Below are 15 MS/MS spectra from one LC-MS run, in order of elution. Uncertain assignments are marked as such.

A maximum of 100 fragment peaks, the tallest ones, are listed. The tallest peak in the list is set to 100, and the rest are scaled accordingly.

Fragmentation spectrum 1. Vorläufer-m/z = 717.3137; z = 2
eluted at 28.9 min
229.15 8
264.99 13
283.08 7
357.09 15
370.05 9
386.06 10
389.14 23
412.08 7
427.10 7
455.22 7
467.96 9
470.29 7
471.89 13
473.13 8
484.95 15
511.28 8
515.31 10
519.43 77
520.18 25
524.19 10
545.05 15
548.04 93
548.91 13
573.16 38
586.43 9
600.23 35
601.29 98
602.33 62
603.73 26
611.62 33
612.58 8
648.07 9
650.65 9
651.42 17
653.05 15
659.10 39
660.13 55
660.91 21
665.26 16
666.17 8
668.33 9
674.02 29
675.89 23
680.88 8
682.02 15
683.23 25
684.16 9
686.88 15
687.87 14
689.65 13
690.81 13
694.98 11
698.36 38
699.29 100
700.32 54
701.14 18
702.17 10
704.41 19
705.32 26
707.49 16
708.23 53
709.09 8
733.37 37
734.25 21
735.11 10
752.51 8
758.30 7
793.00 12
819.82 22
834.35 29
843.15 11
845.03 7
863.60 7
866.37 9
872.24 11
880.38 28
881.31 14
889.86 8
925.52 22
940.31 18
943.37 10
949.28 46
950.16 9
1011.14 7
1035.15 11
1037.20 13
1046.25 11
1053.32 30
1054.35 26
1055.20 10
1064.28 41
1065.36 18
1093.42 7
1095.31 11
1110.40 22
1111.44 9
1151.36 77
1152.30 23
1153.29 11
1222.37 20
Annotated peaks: 389.14 = y_3; 573.16 = y_5; 733.37 = y_6; 834.35 = y_7; 949.28 = y_8; 1064.28 = y_9; 1151.36 = y_10; 1222.37 = y_11; 611.62 = y_11^2+; 660.13 = y_12^2+; 283.08 = b_3; 370.05 = b_4; 484.95 = b_5; 600.23 = b_6; 264.99 = b_3-18; 467.96 = b_5-17; 683.23 = b_7-18; 843.15 = b_8-18; 940.31 = b_9-18; 708.23 = precursor-18^2+; 734.25 = y_6 13C; 950.16 = y_8 13C; 1065.36 = y_9 13C; 1152.30 = y_10 13C
Peptide call: NPASN[Deamidated]DTC[Carbamidomethyl]PSLEK
Probability: 99%
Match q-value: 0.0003

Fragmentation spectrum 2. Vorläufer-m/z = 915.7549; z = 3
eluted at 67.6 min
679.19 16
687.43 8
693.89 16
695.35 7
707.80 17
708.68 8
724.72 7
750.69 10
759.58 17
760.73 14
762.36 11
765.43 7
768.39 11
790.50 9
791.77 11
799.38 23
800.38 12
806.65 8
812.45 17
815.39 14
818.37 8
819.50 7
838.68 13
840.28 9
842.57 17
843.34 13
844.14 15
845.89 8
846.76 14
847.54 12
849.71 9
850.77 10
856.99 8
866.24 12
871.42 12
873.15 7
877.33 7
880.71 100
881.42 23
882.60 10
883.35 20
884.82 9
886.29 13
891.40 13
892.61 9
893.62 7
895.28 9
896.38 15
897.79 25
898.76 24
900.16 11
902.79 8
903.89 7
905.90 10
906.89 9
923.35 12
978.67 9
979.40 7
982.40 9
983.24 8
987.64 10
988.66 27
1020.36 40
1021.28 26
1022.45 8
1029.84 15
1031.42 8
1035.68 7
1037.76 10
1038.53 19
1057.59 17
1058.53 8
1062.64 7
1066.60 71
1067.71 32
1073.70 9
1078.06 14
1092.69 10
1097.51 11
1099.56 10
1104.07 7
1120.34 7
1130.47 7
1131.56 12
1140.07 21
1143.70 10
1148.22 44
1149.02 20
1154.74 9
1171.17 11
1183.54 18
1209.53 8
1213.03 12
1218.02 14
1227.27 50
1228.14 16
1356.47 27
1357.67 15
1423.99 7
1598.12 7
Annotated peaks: 1099.56 = y_10; 799.38 = y_14^2+; 923.35 = y_16^2+; 987.64 = y_17^2+; 1066.60 = y_19^2+; 1148.22 = y_20^2+; 1183.54 = y_21^2+; 1227.27 = y_22^2+; 880.71 = b_15^2+; 1213.03 = b_21^2+; 883.35 = b_8-17; 1130.47 = b_10-18
Peptide call: YESAYGTQFTPC[Carbamidomethyl]QLLLDHANN[Deamidated]SSK
Probability: 45%
Lower-ranked matches: YESAYGTQFTPC[Carbamidomethyl]QLLLDHAN[Deamidated]NSSK, 45%
Same sequence; the site is what is uncertain.

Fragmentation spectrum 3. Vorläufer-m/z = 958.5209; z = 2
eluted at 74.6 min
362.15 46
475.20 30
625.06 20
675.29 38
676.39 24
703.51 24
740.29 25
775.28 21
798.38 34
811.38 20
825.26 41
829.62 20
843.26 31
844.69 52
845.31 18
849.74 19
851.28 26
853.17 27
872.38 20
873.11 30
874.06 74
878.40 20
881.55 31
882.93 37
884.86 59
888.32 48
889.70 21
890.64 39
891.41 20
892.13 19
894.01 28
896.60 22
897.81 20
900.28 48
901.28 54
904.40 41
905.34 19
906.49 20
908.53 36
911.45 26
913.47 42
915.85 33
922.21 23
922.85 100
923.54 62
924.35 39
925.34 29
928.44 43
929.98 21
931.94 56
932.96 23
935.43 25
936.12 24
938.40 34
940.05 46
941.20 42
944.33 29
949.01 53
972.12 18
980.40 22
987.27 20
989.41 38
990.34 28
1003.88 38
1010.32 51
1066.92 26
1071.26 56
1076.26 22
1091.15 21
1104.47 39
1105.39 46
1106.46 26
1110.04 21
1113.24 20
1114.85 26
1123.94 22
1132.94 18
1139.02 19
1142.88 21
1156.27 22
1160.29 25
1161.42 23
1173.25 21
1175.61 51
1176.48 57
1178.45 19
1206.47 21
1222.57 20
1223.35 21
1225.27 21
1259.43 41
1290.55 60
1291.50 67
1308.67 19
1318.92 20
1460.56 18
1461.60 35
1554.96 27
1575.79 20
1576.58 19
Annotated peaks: 362.15 = y_4; 475.20 = y_5; 675.29 = y_7; 989.41 = y_10; 1104.47 = y_11; 1175.61 = y_12; 1290.55 = y_13; 1460.56 = y_15; 1575.79 = y_16; 740.29 = b_7; 811.38 = b_8; 1222.57 = b_12-18; 949.01 = precursor-18^2+; 990.34 = y_10 13C
Peptide call: IILDGLDADNTVTVIAGSK selected as M+1
Probability: 75%

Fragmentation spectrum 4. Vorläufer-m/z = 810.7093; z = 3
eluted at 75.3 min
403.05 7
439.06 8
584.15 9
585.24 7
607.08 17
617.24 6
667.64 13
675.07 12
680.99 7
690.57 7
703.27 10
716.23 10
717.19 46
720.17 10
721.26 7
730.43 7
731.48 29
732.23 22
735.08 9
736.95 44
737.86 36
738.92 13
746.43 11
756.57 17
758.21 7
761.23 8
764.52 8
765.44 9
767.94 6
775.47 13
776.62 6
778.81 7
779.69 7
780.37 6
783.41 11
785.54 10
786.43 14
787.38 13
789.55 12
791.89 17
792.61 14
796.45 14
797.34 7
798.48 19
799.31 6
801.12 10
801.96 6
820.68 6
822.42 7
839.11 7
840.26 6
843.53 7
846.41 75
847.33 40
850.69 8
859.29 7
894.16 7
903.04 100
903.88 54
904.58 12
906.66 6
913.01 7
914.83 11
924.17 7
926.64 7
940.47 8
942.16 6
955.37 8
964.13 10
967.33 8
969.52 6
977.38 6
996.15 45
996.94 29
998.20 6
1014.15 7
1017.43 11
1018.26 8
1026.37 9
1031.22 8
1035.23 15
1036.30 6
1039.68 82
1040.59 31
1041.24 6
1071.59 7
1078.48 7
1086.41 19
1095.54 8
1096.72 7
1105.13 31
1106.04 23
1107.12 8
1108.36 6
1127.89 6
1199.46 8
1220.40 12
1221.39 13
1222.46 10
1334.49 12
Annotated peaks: 717.19 = y_6; 703.27 = y_12^2+; 732.23 = y_13^2+; 846.41 = y_15^2+; 903.04 = y_16^2+; 996.15 = y_17^2+; 1039.68 = y_18^2+; 1105.13 = y_19^2+; 439.06 = b_4; 967.33 = b_8; 914.83 = b_16^2+
Peptide call: GYMSWITQGEVMDVDDLREGK selected as M+1
Probability: 90%
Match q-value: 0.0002

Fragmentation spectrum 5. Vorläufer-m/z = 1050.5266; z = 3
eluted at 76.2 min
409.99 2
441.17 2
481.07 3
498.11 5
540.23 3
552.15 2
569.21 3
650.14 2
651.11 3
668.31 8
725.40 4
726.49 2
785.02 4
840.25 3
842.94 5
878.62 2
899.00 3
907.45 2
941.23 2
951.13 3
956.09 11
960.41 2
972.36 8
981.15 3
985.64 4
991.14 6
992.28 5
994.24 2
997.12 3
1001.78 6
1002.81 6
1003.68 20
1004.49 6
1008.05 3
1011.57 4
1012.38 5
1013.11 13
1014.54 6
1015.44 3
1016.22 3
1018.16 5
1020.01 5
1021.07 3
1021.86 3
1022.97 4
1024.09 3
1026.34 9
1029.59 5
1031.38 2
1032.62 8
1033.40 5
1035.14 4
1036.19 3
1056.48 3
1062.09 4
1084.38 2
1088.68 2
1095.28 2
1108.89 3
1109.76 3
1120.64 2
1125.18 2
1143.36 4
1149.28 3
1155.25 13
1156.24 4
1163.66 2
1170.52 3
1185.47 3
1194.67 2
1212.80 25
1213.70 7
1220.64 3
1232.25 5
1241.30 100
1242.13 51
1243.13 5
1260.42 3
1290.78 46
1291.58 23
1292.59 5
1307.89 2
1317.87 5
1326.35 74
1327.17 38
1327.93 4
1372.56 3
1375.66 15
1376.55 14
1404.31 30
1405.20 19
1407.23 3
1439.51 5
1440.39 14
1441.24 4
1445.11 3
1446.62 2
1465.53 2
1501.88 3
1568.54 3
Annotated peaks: 785.02 = y_15^2+; 899.00 = y_17^2+; 956.09 = y_18^2+; 1062.09 = y_20^2+; 1155.25 = y_21^2+; 1212.80 = y_22^2+; 1241.30 = y_23^2+; 1290.78 = y_24^2+; 1326.35 = y_25^2+; 1375.66 = y_26^2+; 1404.31 = y_27^2+; 569.21 = b_7; 668.31 = b_8; 725.40 = b_9; 1026.34 = b_11; 1003.68 = y_19-18^2+; 1220.64 = b_13-18; 726.49 = b_9 13C
Peptide call: AAQAGVAVGDWVLNIDGENAGSLTHIEAQNK selected as M+1
Probability: 90%

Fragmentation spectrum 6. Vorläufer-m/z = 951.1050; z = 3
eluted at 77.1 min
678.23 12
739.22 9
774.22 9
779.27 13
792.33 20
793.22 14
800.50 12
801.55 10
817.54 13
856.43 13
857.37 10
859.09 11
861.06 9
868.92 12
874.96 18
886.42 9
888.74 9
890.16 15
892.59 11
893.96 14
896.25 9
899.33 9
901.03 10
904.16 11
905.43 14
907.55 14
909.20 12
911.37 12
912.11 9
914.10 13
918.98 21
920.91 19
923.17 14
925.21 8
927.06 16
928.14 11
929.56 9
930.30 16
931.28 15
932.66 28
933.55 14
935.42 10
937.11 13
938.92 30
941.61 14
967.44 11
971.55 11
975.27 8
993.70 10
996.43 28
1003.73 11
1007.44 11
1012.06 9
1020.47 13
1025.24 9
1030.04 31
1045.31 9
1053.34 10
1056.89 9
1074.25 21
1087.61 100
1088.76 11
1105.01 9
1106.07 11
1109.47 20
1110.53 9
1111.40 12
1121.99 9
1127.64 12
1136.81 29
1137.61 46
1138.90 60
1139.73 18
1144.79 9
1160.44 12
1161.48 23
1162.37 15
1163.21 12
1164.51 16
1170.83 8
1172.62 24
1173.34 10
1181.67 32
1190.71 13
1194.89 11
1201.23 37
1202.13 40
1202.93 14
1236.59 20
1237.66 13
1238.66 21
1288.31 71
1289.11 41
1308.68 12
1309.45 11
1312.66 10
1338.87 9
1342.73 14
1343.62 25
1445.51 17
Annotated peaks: 1164.51 = y_10; 874.96 = y_15^2+; 1030.04 = y_17^2+; 1087.61 = y_18^2+; 1172.62 = y_20^2+; 1201.23 = y_21^2+; 1236.59 = y_22^2+; 1288.31 = y_23^2+; 678.23 = b_7
Peptide call: YLCAGAVDFYNNLENFNVDKEAGER
Probability: 90%
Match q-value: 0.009

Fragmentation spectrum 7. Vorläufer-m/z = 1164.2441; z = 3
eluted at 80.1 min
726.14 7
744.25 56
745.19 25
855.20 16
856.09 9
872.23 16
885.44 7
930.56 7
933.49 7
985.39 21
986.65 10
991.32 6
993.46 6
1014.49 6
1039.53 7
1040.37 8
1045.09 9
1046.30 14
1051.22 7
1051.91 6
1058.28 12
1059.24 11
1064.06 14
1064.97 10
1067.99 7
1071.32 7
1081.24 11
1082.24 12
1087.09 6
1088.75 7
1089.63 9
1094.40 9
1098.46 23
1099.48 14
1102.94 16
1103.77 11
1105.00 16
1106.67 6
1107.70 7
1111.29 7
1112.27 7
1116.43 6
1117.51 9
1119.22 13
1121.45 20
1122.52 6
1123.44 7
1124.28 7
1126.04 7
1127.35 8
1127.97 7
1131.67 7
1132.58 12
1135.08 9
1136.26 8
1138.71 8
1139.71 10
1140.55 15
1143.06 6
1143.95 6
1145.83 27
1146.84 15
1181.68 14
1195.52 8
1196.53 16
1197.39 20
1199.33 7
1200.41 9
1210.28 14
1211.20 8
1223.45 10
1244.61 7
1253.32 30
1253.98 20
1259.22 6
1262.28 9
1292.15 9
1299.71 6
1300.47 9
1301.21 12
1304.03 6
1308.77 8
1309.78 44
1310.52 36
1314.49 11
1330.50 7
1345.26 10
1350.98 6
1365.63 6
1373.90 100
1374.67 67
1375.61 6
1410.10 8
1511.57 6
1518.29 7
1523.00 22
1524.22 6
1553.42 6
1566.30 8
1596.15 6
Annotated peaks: 744.25 = y_7; 872.23 = y_8; 985.39 = y_9; 1098.46 = y_10; 1132.58 = y_20^2+; 1127.35 = b_10; 1196.53 = b_21^2+; 1253.32 = b_22^2+; 1309.78 = b_23^2+; 1373.90 = b_24^2+; 1523.00 = b_27^2+; 1566.30 = b_28^2+; 855.20 = y_8-17; 745.19 = y_7 13C; 856.09 = y_8-17 13C; 1099.48 = y_10 13C
Peptide call: VLHPPPDQENVQYADLDFEAILLQPSNSPDK selected as M+1
Probability: 85%

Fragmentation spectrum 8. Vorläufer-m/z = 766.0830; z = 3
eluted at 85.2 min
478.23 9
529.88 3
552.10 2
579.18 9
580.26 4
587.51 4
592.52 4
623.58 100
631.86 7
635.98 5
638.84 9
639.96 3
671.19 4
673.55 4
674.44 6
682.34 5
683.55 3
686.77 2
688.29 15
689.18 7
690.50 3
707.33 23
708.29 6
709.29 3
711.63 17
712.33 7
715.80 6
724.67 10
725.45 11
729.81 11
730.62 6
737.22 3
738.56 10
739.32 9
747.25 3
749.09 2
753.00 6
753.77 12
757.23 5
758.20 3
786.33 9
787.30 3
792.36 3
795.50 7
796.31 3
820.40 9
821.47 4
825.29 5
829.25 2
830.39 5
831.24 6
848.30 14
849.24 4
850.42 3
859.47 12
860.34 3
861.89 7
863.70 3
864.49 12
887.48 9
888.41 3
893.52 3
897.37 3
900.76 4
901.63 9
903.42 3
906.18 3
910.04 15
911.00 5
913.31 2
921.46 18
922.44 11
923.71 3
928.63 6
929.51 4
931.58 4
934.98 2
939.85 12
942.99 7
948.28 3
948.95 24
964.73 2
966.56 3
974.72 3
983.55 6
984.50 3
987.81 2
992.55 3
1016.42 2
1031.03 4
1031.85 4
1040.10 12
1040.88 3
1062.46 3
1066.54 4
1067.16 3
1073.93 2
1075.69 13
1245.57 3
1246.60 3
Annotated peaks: 478.23 = y_4; 579.18 = y_5; 707.33 = y_6; 820.40 = y_7; 921.46 = y_8; 724.67 = y_13^2+; 848.30 = b_8; 638.84 = b_12^2+; 688.29 = b_13^2+; 859.47 = b_16^2+; 910.04 = b_17^2+; 1040.10 = b_19^2+; 1075.69 = b_20^2+; 903.42 = y_8-18; 729.81 = b_14-18^2+; 786.33 = b_15-18^2+; 580.26 = y_5 13C; 708.29 = y_6 13C; 821.47 = y_7 13C; 849.24 = b_8 13C; 922.44 = y_8 13C
Peptide call: IGVDNHVLPLDCVTLQTFLAK
Probability: 99%
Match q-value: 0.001

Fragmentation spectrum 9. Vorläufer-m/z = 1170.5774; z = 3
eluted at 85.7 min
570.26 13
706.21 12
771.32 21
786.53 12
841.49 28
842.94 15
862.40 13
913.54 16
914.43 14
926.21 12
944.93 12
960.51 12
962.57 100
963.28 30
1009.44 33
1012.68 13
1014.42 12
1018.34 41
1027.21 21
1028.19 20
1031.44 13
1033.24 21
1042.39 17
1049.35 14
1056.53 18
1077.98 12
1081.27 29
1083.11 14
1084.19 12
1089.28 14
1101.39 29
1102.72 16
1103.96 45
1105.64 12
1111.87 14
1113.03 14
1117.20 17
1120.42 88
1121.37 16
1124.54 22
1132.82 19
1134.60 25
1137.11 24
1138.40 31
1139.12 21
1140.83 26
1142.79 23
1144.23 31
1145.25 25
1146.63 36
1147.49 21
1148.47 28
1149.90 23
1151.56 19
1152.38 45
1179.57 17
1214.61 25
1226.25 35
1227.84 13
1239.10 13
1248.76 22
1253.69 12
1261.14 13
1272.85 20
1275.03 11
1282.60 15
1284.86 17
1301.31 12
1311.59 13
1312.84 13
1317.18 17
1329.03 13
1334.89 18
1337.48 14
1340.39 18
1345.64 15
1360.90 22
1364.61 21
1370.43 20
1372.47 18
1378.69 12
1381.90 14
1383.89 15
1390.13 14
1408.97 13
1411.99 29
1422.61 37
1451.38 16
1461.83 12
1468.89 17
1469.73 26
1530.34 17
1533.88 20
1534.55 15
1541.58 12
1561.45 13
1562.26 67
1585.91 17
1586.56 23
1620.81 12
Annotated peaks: no assignments
Peptide call: unidentified

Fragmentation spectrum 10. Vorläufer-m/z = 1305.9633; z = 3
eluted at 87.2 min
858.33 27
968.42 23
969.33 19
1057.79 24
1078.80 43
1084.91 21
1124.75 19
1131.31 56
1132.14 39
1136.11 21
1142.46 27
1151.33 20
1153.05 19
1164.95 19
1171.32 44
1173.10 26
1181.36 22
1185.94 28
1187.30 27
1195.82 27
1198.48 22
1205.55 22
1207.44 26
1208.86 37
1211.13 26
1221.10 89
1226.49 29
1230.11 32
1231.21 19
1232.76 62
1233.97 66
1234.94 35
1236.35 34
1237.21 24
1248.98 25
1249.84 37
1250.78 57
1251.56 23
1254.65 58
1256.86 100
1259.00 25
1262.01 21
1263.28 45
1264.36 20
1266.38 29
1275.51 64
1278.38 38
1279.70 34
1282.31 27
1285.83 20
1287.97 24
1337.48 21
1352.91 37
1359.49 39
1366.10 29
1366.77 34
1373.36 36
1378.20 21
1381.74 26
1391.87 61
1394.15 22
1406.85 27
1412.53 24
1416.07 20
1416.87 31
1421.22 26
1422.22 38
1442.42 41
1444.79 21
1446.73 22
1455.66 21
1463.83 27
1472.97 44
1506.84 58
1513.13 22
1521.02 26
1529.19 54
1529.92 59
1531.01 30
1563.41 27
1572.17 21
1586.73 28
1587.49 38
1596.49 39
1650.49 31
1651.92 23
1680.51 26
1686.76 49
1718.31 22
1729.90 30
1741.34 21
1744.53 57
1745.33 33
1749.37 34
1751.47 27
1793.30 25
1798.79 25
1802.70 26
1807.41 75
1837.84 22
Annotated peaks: 858.33 = y_8; 1446.73 = y_13; 1233.97 = y_23^2+; 1587.49 = y_29^2+; 1416.07 = b_27^2+; 1472.97 = b_28^2+; 1529.19 = b_29^2+; 1686.76 = b_32^2+; 1744.53 = b_33^2+; 1463.83 = b_28-18^2+
Peptide call: GGQAQATQGYLEDEHAGAHAEEAFFNTILPAFDPALK selected as M+1
Probability: 25%

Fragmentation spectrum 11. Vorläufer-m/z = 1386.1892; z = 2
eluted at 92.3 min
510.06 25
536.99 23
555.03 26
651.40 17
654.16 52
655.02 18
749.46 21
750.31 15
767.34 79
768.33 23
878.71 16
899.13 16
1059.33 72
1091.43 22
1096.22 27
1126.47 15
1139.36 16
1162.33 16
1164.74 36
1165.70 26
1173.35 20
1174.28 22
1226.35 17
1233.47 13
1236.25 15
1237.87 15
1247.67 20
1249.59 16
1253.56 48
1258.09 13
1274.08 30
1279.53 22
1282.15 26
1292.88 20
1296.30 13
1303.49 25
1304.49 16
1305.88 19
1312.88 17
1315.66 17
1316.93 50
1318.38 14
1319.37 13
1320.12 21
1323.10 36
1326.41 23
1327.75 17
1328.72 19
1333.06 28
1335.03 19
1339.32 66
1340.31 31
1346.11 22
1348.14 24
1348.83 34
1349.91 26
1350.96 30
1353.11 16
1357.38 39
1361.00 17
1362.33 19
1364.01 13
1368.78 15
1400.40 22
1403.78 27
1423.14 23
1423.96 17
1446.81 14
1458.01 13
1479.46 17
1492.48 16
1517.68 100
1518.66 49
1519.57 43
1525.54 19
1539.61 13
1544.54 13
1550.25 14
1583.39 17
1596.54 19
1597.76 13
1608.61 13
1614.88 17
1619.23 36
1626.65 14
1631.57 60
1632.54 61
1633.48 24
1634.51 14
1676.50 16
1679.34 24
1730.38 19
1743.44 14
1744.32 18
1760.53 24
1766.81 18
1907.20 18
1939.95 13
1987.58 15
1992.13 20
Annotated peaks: 1162.33 = y_10; 1517.68 = y_13; 1631.57 = y_14; 1059.33 = y_18^2+; 555.03 = b_6; 654.16 = b_7; 767.34 = b_8; 1139.36 = b_11; 1253.56 = b_12; 1608.61 = b_15; 749.46 = b_8-18; 655.02 = b_7 13C; 768.33 = b_8 13C; 1518.66 = y_13 13C; 1632.54 = y_14 13C
Peptide call: AGDVVLVIPFQNPEEQDEGWLMGVK selected as M+1
Probability: 75%

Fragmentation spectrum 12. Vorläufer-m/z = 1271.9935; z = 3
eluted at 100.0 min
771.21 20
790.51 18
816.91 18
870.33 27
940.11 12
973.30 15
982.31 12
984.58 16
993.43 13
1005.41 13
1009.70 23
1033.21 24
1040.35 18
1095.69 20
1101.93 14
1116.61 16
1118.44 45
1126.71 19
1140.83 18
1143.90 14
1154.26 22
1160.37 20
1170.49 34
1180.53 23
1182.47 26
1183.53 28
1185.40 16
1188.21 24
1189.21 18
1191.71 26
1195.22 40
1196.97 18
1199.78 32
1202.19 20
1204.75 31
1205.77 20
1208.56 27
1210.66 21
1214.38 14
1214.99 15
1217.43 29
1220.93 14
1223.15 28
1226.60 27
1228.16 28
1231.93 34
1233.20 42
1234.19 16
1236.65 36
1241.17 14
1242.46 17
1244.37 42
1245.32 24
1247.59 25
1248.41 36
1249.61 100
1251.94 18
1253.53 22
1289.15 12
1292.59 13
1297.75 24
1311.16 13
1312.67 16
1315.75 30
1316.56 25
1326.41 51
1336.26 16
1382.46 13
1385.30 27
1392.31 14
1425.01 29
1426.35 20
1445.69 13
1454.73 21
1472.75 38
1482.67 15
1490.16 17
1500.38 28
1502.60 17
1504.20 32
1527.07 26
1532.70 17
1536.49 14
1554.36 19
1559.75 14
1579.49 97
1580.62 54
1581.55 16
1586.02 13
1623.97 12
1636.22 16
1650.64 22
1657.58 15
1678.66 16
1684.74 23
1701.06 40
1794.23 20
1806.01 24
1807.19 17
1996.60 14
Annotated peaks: 870.33 = y_8; 1297.75 = y_12; 1482.67 = y_14; 1118.44 = b_20^2+; 1195.22 = b_22^2+; 1472.75 = b_27^2+; 1701.06 = b_31^2+; 1806.01 = b_33^2+
Peptide call: VWVN[Deamidated]GNKPGFIQFLGETQFAPGQWAGIVLDEPIGK
Probability: 55%
Lower-ranked matches: VWVNGN[Deamidated]KPGFIQFLGETQFAPGQWAGIVLDEPIGK, 5%
Same sequence; the site is what is uncertain.

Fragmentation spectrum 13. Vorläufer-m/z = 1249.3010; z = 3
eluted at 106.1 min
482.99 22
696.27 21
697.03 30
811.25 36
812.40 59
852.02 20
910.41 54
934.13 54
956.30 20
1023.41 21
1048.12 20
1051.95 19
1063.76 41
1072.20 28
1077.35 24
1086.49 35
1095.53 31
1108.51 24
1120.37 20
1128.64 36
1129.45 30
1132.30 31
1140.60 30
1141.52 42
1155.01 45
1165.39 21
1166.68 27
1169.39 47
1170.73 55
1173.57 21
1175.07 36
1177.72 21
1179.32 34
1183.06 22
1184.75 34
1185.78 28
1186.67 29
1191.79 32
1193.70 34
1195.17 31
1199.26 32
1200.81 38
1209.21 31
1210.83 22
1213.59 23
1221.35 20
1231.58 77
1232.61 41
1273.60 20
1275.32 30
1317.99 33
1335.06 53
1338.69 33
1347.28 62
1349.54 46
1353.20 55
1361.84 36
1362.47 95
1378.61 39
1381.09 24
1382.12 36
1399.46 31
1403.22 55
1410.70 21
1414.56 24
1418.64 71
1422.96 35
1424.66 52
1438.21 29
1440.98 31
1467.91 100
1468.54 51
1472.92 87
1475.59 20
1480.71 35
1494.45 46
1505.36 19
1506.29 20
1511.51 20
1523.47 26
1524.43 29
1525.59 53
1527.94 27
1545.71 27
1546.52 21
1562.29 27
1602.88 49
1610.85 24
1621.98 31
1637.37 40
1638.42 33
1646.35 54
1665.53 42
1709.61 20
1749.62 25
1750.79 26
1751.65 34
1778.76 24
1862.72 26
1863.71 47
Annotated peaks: 696.27 = y_6; 811.25 = y_7; 910.41 = y_8; 1023.41 = y_9; 1422.96 = y_13; 1562.29 = y_27^2+; 1646.35 = y_29^2+; 1362.47 = b_24^2+; 1418.64 = b_25^2+; 1468.54 = b_26^2+; 1525.59 = b_27^2+; 1213.59 = b_11-17
Peptide call: VELLPALTDN[Deamidated]YMYLIIDEDTQEAAIVDPVQPQK
Probability: 65%
Lower-ranked matches: VELLPALTDNYMYLIIDEDTQ[Deamidated]EAAIVDPVQPQK, 10%
Same sequence; the site is what is uncertain.

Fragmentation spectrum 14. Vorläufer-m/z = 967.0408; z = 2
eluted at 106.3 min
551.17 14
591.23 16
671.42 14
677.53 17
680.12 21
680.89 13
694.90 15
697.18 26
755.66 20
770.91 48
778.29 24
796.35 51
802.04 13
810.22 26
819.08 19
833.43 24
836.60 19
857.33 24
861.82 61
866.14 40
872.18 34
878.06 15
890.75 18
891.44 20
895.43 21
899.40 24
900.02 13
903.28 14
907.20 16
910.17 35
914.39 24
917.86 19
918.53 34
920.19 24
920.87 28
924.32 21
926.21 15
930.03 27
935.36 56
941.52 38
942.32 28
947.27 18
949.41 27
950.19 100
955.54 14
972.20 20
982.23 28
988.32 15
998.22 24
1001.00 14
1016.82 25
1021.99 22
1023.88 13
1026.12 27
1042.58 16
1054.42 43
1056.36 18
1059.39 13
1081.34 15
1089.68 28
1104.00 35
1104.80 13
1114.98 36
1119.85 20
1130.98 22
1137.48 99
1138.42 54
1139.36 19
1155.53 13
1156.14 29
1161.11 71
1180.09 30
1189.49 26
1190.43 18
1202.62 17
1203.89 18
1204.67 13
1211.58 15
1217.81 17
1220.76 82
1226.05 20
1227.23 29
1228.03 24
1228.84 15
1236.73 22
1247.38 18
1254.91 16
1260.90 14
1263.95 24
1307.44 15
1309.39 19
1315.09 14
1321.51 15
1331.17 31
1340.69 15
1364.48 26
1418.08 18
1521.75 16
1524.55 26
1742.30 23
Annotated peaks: 591.23 = y_5; 949.41 = y_9; 1137.48 = y_11; 1236.73 = y_12; 796.35 = b_9; 1211.58 = b_14-18; 1138.42 = y_11 13C
Peptide call: ITVVGVGAVGMACAISILMK
Probability: 60%

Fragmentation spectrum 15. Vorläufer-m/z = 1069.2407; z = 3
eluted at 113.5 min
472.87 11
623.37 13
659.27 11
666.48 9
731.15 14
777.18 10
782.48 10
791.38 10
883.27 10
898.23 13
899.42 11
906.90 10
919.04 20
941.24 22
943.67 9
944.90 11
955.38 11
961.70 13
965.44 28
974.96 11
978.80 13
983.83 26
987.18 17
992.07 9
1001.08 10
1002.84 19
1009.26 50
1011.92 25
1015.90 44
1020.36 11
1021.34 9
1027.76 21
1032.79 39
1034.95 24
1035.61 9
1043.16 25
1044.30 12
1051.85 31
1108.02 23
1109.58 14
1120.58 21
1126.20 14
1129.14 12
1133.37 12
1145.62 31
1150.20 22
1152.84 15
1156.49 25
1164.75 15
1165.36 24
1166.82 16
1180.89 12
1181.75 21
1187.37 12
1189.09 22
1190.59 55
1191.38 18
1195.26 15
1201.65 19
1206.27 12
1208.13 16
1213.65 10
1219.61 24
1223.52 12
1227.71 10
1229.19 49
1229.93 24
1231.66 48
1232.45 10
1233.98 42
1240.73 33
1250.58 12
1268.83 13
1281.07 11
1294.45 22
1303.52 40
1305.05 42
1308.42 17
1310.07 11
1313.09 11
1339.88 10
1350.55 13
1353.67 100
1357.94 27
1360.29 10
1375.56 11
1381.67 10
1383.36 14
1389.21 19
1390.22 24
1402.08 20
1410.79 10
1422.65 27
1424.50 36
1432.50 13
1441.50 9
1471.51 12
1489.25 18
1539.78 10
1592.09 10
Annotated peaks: no assignments
Peptide call: no peptide assigned

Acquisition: The peptides result from digestion with trypsin. Fragmentation was carried out by CID. MS2 resolution: low (0.5 m/z tolerance).